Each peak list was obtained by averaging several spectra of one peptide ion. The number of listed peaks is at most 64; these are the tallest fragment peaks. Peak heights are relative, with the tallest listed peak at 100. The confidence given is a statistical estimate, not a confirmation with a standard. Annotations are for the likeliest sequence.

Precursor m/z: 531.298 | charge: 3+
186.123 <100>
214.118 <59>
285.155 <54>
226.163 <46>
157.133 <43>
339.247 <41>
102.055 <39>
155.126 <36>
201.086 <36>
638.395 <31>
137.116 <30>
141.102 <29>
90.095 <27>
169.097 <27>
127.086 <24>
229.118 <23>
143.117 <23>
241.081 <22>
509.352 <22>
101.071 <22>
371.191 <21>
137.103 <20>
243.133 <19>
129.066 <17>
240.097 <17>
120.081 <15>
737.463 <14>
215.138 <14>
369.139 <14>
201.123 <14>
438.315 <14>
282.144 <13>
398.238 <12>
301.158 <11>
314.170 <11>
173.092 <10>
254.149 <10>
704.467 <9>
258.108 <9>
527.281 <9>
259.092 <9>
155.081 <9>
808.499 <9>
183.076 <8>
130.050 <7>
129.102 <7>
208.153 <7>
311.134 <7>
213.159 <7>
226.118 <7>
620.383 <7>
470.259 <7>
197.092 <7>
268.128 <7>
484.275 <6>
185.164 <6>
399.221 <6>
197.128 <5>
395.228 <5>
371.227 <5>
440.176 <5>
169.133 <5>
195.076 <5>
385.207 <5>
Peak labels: 155.126 y1+; 226.163 y2+; 339.247 y3+; 438.315 y4+; 509.352 y5+; 638.395 y6+; 737.463 y7+; 808.499 y8+; 214.118 b2+; 285.155 b3+; 398.238 b4+; 527.281 b5+; 137.116 y1-H2O+; 208.153 y2-H2O+; 620.383 y6-H2O+; 197.092 b2-NH3+; 268.128 b3-NH3+; 186.123 a2+; 173.092 internal EA-CO; 183.076 internal EA-H2O; 185.164 internal VL-CO; 201.086 internal EA; 201.123 internal VE-CO; 213.159 internal VL; 215.138 internal LE-CO; 229.118 internal VE; 240.097 internal EQ-H2O; 241.081 internal EE-H2O; 243.133 internal LE; 258.108 internal EQ; 259.092 internal EE; 314.170 internal ALE; 371.191 internal AVEA; 399.221 internal VEAV; 101.071 imm. Q; 102.055 imm. E
Peptide: NVALEEQAVEAVLAK(+8)
Match probability: 99%
Modified residues: a heavy SILAC label on K15 | Formula: C63[13C]6H118N16[15N]2O24 | Protein's organism: Escherichia coli

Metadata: Species sampled: Escherichia coli. MS2 fragmentation method: HCD.